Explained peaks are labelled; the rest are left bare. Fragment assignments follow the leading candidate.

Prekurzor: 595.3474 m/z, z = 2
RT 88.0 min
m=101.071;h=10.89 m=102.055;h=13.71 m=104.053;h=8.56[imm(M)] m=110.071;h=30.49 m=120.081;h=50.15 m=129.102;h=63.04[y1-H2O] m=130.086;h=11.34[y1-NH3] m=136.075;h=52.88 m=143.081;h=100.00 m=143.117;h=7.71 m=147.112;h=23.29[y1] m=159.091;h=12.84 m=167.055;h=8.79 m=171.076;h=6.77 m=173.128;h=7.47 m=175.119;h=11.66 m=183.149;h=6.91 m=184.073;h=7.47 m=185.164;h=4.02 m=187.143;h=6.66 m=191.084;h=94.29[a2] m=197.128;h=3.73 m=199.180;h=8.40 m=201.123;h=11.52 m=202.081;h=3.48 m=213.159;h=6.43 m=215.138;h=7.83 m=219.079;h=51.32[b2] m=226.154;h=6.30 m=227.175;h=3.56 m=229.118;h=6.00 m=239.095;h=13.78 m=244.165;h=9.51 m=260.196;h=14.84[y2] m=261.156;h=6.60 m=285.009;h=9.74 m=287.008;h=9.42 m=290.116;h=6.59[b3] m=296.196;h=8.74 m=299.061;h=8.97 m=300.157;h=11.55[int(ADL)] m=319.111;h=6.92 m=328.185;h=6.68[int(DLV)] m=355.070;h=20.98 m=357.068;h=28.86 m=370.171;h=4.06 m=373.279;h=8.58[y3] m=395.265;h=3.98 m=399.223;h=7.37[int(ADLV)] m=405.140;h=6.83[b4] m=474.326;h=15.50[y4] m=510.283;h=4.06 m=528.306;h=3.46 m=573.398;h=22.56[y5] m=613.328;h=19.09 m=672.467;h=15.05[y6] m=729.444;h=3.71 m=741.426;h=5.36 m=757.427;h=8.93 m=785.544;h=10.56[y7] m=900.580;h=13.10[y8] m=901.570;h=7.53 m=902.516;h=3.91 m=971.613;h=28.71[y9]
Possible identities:
1. SMADLVVTLLK | 0.99
PTMs: none
Molecular formula: C53H96N12O16S
Matched intensity: 42%
Cleavages seen: 9 of 10
From protein: Unconventional myosin ID (Myo31DF, Q23978)
Species: Drosophila melanogaster
Residues whose order the peaks leave open: S1-M2

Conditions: Species: Drosophila melanogaster. Peptides were generated by digestion with trypsin. Acquisition: HCD on Q Exactive.